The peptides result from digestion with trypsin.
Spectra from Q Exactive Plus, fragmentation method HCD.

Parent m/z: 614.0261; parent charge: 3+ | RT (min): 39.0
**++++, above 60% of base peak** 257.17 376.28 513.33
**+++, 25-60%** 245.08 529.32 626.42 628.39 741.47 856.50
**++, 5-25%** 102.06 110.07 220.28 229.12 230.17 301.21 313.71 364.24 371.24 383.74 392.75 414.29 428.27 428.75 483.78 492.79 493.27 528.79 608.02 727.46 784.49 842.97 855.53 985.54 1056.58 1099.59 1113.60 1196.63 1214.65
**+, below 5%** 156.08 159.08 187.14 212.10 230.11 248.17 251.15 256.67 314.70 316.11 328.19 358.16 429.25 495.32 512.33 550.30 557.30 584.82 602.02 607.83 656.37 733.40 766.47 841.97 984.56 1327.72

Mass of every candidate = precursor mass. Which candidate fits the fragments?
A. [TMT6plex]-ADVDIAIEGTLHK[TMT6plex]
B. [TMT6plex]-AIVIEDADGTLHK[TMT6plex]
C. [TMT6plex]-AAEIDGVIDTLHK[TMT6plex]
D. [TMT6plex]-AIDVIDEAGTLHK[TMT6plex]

D = [TMT6plex]-AIDVIDEAGTLHK[TMT6plex]. The b and y ion matches total 14 for A, 15 for B, 11 for C and 27 for D.

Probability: 99%
Fragment assignments: y2 = 513.33; y2++ = 257.17; y1 = 376.28; b4 = 628.39; b6 = 856.50; b5 = 741.47; b3 = 529.32; internal DE = 245.08; y3 = 626.42; imm(H) = 110.07; tag ion = 230.17; precursor-H2O+++ = 608.02; y3++ = 313.71; b7 = 985.54; y5 = 784.49; y5++ = 392.75; y6++ = 428.27; imm(E) = 102.06; internal ID = 229.12; y7++ = 492.79; y6 = 855.53; y4++ = 364.24; b8 = 1056.58; b9 = 1113.60; b10-H2O = 1196.63; y4 = 727.46; y7-H2O++ = 483.78; b10 = 1214.65; b1 = 301.21; b2 = 414.29; y5-H2O++ = 383.74; y8 = 1099.59; internal AGT-H2O = 212.10; y8++ = 550.30; internal LH = 251.15; internal DEA = 316.11; internal IDE = 358.16; internal IDV = 328.19; y2-H2O = 495.32; internal GT = 159.08; y7 = 984.56; b11 = 1327.72; internal AGT = 230.11; y10++ = 656.37; y5-H2O = 766.47